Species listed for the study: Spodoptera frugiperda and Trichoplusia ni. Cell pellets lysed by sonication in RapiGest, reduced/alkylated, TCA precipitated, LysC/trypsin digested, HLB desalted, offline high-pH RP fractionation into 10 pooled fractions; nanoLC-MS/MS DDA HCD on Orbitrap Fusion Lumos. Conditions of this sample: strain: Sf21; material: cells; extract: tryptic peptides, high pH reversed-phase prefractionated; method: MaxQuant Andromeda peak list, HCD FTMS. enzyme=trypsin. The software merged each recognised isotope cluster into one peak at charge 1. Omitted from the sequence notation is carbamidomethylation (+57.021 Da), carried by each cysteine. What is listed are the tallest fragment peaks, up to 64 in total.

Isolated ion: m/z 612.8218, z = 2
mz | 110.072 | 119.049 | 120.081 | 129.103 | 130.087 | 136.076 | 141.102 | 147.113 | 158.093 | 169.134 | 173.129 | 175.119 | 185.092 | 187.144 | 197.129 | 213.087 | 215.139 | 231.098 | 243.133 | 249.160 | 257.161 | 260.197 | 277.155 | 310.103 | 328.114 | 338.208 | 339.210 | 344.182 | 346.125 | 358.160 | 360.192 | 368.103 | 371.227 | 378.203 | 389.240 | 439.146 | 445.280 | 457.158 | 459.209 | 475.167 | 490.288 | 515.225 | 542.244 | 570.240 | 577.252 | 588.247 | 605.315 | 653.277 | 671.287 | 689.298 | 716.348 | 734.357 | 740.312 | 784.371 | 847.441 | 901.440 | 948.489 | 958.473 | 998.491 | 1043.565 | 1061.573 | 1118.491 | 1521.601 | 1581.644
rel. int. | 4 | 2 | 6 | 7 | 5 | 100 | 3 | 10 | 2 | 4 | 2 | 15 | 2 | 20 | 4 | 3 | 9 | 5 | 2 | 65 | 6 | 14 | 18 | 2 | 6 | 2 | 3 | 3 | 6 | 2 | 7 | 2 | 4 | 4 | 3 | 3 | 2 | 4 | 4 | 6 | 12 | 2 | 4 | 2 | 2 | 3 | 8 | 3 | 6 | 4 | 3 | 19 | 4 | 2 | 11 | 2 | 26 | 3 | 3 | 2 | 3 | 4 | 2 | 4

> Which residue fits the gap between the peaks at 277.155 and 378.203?
That is a gap of 101.048, so it matches threonine (T) (residue mass 101.048).

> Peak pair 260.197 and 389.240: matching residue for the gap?
The distance between the peaks is 129.043, which fits the residue mass of glutamate (E), 129.043.

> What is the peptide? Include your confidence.
YLTIEDTEIK (0.99)

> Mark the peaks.
y1-18 = 129.103; y1-17 = 130.087; imm. Y = 136.076; y1 = 147.113; int(LT-28) = 187.144; int(LT-18) = 197.129; int(TE-18) = 213.087; int(LT) = 215.139; int(TE) = 231.098; int(IE) = 243.133; a2 = 249.160; y2 = 260.197; b2 = 277.155; int(EDT-18) = 328.114; int(TIE) = 344.182; int(EDT) = 346.125; int(IED) = 358.160; b3-18 = 360.192; y3-18 = 371.227; b3 = 378.203; y3 = 389.240; int(TIED) = 459.209; int(EDTE) = 475.167; y4 = 490.288; y5 = 605.315; y6-18 = 716.348; y6 = 734.357; y7 = 847.441; y8 = 948.489; y9-18 = 1043.565; y9 = 1061.573

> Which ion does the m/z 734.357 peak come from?
The peak at m/z 734.357 belongs to y6, i.e. the last 6 residues (EDTEIK), charge 1+.

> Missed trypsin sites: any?
The peptide contains none.

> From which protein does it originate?
von Willebrand factor A domain-containing protein 8 (LOC118268963, A0A9R0EYY8, Spodoptera frugiperda), residues 61 to 70; the same sequence is also encoded elsewhere (other genes: 1).

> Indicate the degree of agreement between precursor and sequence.
Against the calculated m/z of 612.8215, the error is +0.4 ppm.